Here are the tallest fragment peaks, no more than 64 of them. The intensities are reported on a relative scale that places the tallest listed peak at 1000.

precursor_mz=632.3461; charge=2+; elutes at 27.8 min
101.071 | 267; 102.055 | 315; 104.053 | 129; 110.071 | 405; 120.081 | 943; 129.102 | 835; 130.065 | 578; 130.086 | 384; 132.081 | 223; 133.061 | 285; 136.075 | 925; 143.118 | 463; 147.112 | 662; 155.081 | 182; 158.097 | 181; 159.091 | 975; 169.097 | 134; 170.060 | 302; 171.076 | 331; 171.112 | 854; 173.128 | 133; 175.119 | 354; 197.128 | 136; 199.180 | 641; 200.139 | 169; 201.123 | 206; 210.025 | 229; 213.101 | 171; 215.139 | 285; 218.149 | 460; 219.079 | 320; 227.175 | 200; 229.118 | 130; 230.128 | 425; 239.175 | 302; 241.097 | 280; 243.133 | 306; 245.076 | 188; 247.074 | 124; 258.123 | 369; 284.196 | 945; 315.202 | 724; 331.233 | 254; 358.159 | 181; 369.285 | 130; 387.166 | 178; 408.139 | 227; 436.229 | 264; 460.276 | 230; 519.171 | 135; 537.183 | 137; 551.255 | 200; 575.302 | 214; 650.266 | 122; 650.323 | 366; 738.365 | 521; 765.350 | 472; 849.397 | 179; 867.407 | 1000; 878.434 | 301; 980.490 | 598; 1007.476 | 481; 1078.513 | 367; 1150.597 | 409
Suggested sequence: IGLIEYDELAK
Confidence: high
Close rivals: none
Calculated monoisotopic mass: 1262.6758 Da
Mass error: +1.4 ppm
Intensity explained: 43%
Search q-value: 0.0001
Protein match: Pyruvate:ferredoxin oxidoreductase (Cthe_3120, A3DK36)
Organism: Acetivibrio thermocellus
Measured neutral mass: 1262.678 Da
Residues the ladder does not order: none
Ions assigned:
immonium E: 102.055
y1-18: 129.102
y1-17: 130.086
immonium Y: 136.075
a2: 143.118
y1: 147.112
b2: 171.112
y2-18: 200.139
y2-17: 201.123
y2: 218.149
b3: 284.196
y3: 331.233
int(DEL): 358.159
int(EYD): 408.139
y4: 460.276
int(EYDE): 537.183
y5: 575.302
y6: 738.365
y7-18: 849.397
y7: 867.407
y8: 980.490
y10: 1150.597

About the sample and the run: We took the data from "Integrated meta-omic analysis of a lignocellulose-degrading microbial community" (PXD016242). Sample conditions: organism: SEM1b microbial consortium (Ruminiclostridium thermocellum, Coprothermobacter proteolyticus, Methanothermobacter thermautotrophicus and others); material: cells from culture; medium: spruce cellulose medium; time: 18 h. The protease used was trypsin. The instrument in this experiment was Q Exactive; ions were fragmented by HCD.